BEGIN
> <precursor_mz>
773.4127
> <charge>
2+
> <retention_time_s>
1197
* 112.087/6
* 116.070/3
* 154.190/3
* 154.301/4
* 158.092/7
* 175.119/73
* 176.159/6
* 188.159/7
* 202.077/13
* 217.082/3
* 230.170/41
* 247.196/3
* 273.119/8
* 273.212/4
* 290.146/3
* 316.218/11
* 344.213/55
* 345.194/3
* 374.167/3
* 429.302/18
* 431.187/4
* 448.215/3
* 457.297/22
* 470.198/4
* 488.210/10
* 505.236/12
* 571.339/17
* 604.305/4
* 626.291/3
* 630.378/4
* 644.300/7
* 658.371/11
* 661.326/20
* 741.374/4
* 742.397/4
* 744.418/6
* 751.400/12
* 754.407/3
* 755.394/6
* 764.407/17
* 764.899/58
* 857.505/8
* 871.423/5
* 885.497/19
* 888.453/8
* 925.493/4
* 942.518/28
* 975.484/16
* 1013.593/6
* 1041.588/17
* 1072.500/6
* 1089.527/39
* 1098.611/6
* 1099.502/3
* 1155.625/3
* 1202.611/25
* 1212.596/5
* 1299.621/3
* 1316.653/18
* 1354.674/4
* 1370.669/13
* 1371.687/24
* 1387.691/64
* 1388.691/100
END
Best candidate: (tmt)-NINSNVGIGGTDR
Reliability: almost certain, 99%
Mods: a TMT 6/10/11-plex tag on the N-terminus
Molecular formula: C60[13C]4H109N20[15N]O23
Monoisotopic mass: 1544.8110 Da
Precursor mass error: -0.1 ppm
Explained intensity: 57%
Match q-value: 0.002
Neutral mass: 1544.811 Da
Stretches of unproven order: N5-I8
Peaks accounted for: 112.087 is immonium R-17, 158.092 is y1-17, 175.119 is y1, 217.082 is int TD, 230.170 is tag ion, 273.119 is y2-17, 290.146 is y2, 316.218 is a1, 344.213 is b1, 374.167 is y3-17, 429.302 is a2, 431.187 is y4-17, 448.215 is y4, 457.297 is b2, 488.210 is y5-17, 505.236 is y5, 571.339 is b3, 630.378 is a4, 658.371 is b4, 754.407 is b5-18, 755.394 is b5-17, 764.407 is precursor-18^2, 764.899 is precursor-17^2, 871.423 is y9-17, 888.453 is y9, 975.484 is y10, 1013.593 is a8, 1041.588 is b8, 1072.500 is y11-17, 1089.527 is y11, 1098.611 is b9, 1155.625 is b10, 1202.611 is y12, 1354.674 is b12-17

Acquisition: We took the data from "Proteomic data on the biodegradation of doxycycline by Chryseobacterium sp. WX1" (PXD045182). The specimen is from Chryseobacterium sp. P567. Experimental condition: strain: WX1; material: cells; time: 24 h; medium: doxycycline degradation medium. Protein cleavage by trypsin. Spectra were acquired by HCD fragmentation; the instrument was Orbitrap Exploris 480.